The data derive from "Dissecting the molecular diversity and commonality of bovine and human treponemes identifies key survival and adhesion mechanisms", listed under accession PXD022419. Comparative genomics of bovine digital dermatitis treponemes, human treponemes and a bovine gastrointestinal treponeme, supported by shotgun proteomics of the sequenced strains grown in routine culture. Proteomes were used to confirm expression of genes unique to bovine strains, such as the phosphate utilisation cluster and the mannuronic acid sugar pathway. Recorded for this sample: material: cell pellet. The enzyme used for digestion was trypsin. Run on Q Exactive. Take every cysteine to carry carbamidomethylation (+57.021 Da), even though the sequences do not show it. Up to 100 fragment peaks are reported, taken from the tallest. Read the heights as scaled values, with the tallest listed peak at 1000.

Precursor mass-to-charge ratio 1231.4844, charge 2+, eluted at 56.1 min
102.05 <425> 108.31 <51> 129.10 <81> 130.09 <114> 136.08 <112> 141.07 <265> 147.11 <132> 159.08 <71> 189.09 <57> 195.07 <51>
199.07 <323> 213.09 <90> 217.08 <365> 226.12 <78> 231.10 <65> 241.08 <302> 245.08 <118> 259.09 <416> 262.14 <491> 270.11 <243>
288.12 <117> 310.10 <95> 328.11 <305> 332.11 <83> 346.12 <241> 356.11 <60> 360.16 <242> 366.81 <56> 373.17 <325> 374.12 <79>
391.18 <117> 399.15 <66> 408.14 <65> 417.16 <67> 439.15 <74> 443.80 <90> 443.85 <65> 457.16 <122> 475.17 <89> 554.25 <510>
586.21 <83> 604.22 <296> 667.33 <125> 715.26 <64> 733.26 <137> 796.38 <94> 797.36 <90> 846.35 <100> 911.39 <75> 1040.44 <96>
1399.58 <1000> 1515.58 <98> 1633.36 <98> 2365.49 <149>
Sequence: ASEEESEDADPFDEDELYEDK - 0.99
Modified residues: none
Elemental formula: C102H144N22O49
Explained intensity: 83%
Residues the ladder does not order: A1-S2, E5-D10, P11-D13
Labelled peaks: imm E = 102.05, y1-18 = 129.10, y1-17 = 130.09, imm Y = 136.08, b2-18 = 141.07, y1 = 147.11, b2 = 159.08, int. SE-28 = 189.09, int. SE-18 = 199.07, int. DP = 213.09, int. SE = 217.08, int. EE-28 = 231.10, int. EE-18 = 241.08, int. ED = 245.08, int. EE = 259.09, y2 = 262.14, b3-18 = 270.11, b3 = 288.12, int. SEE-18 = 328.11, int. SEE = 346.12, int. EDE-18 = 356.11, int. DPF = 360.16, y3-18 = 373.17, int. EDE = 374.12, y3 = 391.18, b4-18 = 399.15, int. YED = 408.14, b4 = 417.16, y4 = 554.25, int. PFDED = 604.22, y5 = 667.33, int. PFDEDE = 733.26, y6 = 796.38, y7 = 911.39, y8 = 1040.44, y11 = 1399.58